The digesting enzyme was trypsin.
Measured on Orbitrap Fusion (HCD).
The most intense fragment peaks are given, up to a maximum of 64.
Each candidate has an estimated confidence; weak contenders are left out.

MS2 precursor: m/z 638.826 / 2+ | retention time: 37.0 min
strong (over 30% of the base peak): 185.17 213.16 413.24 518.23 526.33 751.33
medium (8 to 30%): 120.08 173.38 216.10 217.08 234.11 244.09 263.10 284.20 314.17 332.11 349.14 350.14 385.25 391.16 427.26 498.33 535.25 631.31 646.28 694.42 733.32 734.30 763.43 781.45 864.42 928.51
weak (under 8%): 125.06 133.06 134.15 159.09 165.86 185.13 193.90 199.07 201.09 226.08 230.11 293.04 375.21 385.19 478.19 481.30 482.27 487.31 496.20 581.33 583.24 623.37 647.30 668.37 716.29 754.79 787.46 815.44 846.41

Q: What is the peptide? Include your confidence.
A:
1) VLAELPASFDQS, probability 99%

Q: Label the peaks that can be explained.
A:
| m/z | ion |
|---|---|
| 120.08 | imm. F |
| 185.13 | internal LA |
| 185.17 | a2 |
| 201.09 | internal AE |
| 213.16 | b2 |
| 216.10 | y2-H2O |
| 217.08 | y2-NH3 |
| 234.11 | y2 |
| 244.09 | internal DQ |
| 263.10 | internal FD |
| 284.20 | b3 |
| 314.17 | internal LAE |
| 332.11 | y3-NH3 |
| 349.14 | y3 |
| 350.14 | internal SFD |
| 385.25 | a4 |
| 391.16 | internal FDQ |
| 413.24 | b4 |
| 427.26 | internal LAEL |
| 478.19 | y4-H2O |
| 496.20 | y4 |
| 498.33 | a5 |
| 518.23 | internal PASFD |
| 526.33 | b5 |
| 583.24 | y5 |
| 623.37 | b6 |
| 646.28 | internal PASFDQ |
| 694.42 | b7 |
| 733.32 | y7-H2O |
| 734.30 | y7-NH3 |
| 751.33 | y7 |
| 763.43 | b8-H2O |
| 781.45 | b8 |
| 846.41 | y8-H2O |
| 864.42 | y8 |
| 928.51 | b9 |

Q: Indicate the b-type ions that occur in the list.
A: b2, b3, b4, b5, b6, b7, b8 and b9.

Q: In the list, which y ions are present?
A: y2, y3, y4, y5, y7 and y8.

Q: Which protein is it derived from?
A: Shikimate kinase (aroK3, A0A0D8FRL9), residues 173 to 184.

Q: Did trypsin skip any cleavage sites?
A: No site was missed.